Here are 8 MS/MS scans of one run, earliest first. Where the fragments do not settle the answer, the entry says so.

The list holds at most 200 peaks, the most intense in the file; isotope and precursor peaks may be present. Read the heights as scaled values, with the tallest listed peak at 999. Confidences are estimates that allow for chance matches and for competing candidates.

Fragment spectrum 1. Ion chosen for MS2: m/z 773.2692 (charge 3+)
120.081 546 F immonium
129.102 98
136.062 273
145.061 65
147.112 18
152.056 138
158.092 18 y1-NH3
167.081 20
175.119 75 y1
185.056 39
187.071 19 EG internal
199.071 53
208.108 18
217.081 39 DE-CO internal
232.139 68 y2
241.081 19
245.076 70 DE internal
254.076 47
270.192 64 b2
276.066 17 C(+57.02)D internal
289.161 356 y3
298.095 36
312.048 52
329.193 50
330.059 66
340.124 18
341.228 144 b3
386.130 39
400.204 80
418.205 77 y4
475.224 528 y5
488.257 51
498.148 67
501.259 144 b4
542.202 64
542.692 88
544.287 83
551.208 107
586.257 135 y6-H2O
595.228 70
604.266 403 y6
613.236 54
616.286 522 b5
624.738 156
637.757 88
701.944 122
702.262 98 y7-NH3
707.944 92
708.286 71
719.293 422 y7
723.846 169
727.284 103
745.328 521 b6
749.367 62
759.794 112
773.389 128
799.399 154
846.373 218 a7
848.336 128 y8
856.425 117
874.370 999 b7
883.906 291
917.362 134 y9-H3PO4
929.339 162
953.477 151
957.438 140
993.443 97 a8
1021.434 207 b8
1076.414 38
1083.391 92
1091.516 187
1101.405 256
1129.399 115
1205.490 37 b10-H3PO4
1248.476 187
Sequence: RIAC(+57.02)DEEFS(+79.97)DS(+79.97)EDEGEGGR
Confidence: very high
Mods: carbamidomethylation on C4, phosphorylation on S9 and phosphorylation on S11 | Molecular formula: C84H130N26O45P2S | Cleavages seen: 15 of 18 | Species: Homo sapiens | Stretches of unproven order: R1-I2, S9-S11

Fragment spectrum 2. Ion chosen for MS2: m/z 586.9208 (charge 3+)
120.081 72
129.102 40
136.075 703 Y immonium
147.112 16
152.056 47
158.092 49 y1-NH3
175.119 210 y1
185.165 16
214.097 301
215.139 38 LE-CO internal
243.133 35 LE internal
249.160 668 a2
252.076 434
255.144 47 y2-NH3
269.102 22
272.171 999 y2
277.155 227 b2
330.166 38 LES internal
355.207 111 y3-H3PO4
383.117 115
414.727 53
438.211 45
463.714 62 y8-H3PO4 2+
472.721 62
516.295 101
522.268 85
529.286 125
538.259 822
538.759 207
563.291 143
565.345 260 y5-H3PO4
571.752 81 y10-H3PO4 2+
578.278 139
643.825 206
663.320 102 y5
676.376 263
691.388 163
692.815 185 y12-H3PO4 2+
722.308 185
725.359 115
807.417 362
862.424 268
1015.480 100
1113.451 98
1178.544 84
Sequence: IYLESEHGS(+79.97)PLT(+79.97)PR
Confidence: high
Alternative assignments: IYLES(+79.97)EHGSPLT(+79.97)PR, very low
Mods: phosphorylation on S9 and phosphorylation on T12 | Molecular formula: C71H113N19O29P2 | Cleavages seen: 4 of 13 | Species: Homo sapiens | Stretches of unproven order: I1-Y2, L3-S9, P10-T12

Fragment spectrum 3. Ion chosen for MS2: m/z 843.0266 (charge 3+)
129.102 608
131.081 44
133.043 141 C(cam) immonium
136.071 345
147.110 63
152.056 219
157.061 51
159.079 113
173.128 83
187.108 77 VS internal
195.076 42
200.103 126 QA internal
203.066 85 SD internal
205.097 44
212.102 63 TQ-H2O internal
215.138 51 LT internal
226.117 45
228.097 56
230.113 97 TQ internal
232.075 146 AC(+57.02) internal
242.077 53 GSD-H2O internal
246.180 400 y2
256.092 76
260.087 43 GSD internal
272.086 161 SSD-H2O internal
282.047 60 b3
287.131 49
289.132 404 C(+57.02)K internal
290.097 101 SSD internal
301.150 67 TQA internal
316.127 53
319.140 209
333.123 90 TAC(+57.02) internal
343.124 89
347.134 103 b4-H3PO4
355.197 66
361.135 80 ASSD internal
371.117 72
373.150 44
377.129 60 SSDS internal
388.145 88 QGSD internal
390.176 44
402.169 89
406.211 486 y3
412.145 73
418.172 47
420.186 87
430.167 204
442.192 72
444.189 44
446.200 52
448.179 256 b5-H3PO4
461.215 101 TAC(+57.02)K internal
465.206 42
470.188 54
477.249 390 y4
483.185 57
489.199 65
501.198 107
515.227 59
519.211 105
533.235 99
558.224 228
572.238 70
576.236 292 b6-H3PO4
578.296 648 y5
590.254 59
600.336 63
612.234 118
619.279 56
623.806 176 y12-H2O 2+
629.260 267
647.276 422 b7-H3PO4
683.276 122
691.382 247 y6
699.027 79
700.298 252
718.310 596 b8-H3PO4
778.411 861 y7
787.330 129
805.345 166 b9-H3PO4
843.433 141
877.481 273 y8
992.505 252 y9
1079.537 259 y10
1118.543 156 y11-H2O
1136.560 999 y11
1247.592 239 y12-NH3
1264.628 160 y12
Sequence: GGS(+79.97)YTQAASSDSAQGSDVSLTAC(+57.02)KV
Confidence: moderate
Alternative assignments: GGSYT(+79.97)QAASSDSAQGSDVSLTAC(+57.02)KV, very low
Species: Homo sapiens

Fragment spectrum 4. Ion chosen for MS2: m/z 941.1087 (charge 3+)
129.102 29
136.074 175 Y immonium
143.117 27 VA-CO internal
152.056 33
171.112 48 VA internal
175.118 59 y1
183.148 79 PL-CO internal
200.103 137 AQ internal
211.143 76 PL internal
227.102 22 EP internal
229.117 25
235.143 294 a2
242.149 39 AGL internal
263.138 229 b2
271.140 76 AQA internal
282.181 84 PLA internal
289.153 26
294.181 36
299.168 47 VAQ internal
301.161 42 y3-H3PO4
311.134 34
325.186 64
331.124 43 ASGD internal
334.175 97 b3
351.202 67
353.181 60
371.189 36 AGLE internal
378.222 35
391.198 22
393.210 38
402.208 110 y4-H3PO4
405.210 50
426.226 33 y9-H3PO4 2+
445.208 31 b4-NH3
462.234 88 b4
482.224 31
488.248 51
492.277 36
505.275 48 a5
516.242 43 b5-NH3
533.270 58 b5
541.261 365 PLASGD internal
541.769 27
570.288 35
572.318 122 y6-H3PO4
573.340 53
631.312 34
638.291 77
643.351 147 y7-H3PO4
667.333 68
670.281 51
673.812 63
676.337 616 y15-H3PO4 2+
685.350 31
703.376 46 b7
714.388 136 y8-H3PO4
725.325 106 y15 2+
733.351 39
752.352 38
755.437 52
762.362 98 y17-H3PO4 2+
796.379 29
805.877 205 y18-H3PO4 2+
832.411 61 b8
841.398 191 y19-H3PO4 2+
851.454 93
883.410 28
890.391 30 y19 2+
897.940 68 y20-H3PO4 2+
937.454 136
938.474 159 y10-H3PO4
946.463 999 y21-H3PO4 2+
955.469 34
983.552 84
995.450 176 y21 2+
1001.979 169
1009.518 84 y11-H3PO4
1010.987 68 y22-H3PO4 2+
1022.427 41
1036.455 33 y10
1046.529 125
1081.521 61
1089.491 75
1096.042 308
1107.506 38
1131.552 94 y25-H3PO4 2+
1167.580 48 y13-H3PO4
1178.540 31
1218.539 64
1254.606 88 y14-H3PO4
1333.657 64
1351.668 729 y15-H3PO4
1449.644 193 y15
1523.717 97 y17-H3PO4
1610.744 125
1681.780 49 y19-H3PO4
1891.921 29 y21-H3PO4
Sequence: YVAQAGLEPLASGDPSASASHAAGITGS(+79.97)R
Confidence: high
Alternative assignments: YVAQAGLEPLASGDPSASASHAAGIT(+79.97)GSR, very low
Mods: phosphorylation on S28 | Molecular formula: C116H186N35O45P | Cleavages seen: 10 of 28 | Species: Homo sapiens | Stretches of unproven order: Y1-V2, G6-L7, P9-L10, A11-D14, P15-A19, S20-S28

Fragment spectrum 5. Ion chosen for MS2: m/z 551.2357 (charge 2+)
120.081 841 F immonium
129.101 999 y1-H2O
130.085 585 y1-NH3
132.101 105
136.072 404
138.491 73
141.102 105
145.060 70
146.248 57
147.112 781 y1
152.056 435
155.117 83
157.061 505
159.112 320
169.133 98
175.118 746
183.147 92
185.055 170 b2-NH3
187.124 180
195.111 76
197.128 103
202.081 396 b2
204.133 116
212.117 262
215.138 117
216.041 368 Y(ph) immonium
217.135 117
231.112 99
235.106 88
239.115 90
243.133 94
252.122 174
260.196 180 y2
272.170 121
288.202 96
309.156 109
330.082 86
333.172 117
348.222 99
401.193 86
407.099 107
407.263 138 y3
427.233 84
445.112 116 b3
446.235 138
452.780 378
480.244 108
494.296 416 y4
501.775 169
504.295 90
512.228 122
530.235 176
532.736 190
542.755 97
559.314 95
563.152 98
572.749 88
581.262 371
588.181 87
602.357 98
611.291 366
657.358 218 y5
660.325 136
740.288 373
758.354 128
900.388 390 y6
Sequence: SNY(+79.97)YSFIK
Confidence: very high
Mods: phosphorylation on Y3 | Molecular formula: C49H69N10O17P | Cleavages seen: 6 of 7 | Species: Homo sapiens | Stretches of unproven order: S1-N2

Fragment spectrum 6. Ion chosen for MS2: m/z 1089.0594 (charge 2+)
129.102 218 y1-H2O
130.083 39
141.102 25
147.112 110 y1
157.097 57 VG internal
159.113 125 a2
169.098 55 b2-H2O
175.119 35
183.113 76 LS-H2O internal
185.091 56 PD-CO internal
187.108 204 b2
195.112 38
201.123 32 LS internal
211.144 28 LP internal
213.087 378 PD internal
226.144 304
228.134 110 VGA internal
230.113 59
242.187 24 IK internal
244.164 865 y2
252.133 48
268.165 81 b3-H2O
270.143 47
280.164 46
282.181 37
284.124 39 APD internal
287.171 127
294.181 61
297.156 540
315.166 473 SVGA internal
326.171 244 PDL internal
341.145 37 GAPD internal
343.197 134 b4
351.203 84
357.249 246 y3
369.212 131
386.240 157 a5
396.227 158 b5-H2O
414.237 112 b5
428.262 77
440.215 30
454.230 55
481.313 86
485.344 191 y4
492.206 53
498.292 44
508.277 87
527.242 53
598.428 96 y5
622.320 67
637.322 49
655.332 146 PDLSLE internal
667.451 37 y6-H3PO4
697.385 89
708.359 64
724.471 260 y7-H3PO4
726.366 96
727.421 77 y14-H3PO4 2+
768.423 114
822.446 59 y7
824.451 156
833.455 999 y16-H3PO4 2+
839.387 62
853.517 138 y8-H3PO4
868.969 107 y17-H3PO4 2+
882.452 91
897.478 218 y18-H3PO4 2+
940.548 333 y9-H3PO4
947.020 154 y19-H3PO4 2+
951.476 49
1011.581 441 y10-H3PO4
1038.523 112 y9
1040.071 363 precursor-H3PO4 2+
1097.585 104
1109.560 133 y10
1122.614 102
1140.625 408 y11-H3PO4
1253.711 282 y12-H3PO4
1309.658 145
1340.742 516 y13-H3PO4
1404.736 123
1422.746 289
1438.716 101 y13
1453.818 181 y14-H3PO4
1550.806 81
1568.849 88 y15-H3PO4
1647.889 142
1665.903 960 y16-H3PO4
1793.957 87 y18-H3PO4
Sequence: VSVGAPDLSLEASEGS(+79.97)IKLPK
Confidence: very high
Mods: phosphorylation on S16 | Molecular formula: C92H158N23O35P | Cleavages seen: 12 of 20 | Species: Homo sapiens | Stretches of unproven order: V1-S2, V3-G4, P6-L8, S9-E11, S13-E14, G15-S16

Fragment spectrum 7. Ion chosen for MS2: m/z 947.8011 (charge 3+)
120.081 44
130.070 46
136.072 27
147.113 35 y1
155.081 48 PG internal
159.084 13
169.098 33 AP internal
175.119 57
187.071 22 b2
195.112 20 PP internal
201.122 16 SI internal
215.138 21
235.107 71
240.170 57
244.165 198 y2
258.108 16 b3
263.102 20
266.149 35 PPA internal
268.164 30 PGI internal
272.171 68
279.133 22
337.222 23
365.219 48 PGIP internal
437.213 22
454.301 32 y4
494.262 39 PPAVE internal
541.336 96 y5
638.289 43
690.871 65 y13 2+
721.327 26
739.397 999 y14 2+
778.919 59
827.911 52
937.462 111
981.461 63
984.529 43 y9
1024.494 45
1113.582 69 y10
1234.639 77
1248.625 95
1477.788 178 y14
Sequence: DAAS(+79.97)STKVDAAPGIPPAVESIQDSPLPK
Confidence: very low
Alternative assignments: DAASS(+79.97)TKVDAAPGIPPAVESIQDSPLPK, very low; DAASST(+79.97)KVDAAPGIPPAVESIQDSPLPK, very low
Species: Homo sapiens

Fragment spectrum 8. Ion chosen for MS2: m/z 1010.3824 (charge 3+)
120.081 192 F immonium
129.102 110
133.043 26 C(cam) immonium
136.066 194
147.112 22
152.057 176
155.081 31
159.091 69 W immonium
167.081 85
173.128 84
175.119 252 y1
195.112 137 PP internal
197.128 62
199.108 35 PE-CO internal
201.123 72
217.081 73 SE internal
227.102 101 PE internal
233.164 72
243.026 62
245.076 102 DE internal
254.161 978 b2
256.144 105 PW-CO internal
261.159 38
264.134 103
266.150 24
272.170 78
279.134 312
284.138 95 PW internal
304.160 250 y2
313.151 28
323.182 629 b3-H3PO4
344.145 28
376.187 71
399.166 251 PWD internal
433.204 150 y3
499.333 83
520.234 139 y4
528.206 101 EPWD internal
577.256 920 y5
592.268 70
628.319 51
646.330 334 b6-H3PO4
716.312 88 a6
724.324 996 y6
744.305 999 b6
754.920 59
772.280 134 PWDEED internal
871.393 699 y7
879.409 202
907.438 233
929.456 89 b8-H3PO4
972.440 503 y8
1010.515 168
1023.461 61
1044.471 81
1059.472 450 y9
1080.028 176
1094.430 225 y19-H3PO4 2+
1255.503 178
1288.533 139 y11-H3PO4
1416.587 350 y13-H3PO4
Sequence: RPS(+79.97)PPEPWDEEDGAS(+79.97)C(+57.02)STFFGSEER
Confidence: very high
Mods: phosphorylation on S3, phosphorylation on S15 and carbamidomethylation on C16 | Molecular formula: C122H175N33O52P2S | Cleavages seen: 11 of 24 | Species: Homo sapiens | Stretches of unproven order: R1-P2, S3-E6, P7-C16

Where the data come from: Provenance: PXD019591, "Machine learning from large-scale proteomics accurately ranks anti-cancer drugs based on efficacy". The sample is from Homo sapiens. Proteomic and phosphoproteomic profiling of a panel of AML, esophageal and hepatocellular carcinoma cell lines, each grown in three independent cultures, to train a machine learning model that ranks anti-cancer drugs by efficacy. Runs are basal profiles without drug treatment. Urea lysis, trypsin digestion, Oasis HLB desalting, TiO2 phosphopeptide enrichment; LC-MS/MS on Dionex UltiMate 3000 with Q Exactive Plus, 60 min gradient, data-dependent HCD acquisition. Sample details: material: cancer cell line. Peptides were generated by digestion with trypsin. Recorded on Q Exactive Plus.